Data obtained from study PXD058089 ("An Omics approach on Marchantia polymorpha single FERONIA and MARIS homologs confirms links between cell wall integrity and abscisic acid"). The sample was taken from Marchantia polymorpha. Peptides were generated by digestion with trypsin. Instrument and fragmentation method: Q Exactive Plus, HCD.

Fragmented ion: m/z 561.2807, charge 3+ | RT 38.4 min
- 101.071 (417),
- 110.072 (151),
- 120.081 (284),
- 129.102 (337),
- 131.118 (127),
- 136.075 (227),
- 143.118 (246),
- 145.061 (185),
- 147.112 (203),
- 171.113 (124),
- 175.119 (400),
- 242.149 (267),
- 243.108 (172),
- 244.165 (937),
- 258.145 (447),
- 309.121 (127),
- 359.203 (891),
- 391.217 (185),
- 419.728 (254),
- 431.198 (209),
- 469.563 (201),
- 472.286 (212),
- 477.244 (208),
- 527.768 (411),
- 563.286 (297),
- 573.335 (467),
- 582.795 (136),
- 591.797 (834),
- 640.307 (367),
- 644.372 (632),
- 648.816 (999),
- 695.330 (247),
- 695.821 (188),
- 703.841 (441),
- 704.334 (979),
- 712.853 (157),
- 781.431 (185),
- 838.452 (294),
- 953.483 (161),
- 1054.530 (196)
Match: SGLQNGATN(+0.98)GHATLPSR, confident
Formula: C68H112N24O26
Error: +1.4 ppm
Cleavages seen: 14 of 16
Protein's organism: Marchantia polymorpha
Precursor neutral mass: 1680.820 Da
Stretches of unproven order: S1-G2, P15-S16
Ion assignments:
| m/z | ion |
|---|---|
| 101.071 | Q immonium |
| 110.072 | H immonium |
| 143.118 | int GL-CO |
| 145.061 | b2 |
| 171.113 | int GL |
| 175.119 | y1 |
| 242.149 | int LQ |
| 243.108 | int QN |
| 258.145 | b3 |
| 359.203 | y3 |
| 391.217 | y7++ |
| 419.728 | y8++ |
| 472.286 | y4 |
| 477.244 | y9++ |
| 527.768 | y10++ |
| 563.286 | y11++ |
| 573.335 | y5 |
| 582.795 | y12-H2O++ |
| 591.797 | y12++ |
| 640.307 | y13-NH3++ |
| 644.372 | y6 |
| 648.816 | y13++ |
| 703.841 | y14-H2O++ |
| 704.334 | y14-NH3++ |
| 712.853 | y14++ |
| 781.431 | y7 |
| 838.452 | y8 |
| 953.483 | y9 |
| 1054.530 | y10 |